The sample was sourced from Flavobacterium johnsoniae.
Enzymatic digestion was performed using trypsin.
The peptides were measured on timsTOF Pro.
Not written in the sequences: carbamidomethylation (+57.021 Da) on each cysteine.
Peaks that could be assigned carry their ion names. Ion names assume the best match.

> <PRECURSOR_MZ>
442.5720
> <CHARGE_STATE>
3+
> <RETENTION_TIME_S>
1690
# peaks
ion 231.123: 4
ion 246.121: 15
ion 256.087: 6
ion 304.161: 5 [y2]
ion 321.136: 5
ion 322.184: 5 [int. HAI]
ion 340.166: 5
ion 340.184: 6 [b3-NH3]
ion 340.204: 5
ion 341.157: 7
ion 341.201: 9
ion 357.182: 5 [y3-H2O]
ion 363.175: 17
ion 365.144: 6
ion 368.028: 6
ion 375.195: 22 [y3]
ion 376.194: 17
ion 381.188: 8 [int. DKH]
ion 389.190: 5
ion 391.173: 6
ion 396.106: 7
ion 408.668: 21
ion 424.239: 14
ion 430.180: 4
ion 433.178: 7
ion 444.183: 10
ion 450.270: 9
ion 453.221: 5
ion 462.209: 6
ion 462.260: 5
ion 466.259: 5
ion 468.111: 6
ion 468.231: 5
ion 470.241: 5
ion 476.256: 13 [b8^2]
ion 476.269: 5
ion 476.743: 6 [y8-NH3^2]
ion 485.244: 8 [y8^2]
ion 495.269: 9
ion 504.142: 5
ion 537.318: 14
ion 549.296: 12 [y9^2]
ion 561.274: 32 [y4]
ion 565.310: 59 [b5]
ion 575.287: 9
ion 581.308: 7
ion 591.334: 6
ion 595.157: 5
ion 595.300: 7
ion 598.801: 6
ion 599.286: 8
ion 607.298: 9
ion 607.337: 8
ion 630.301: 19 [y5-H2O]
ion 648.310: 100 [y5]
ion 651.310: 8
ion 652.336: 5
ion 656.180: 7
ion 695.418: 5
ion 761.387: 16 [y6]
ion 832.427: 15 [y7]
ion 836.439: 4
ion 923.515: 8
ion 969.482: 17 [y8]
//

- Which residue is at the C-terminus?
  R, that is, arginine.

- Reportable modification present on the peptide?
  No.

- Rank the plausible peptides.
  LDKHAISWAER - very strong

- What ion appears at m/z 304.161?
  m/z 304.161 is y2: the last 2 residues (ER), charge 1+.

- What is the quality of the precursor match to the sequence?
  The expected m/z is 442.5702, making the error +4.1 ppm.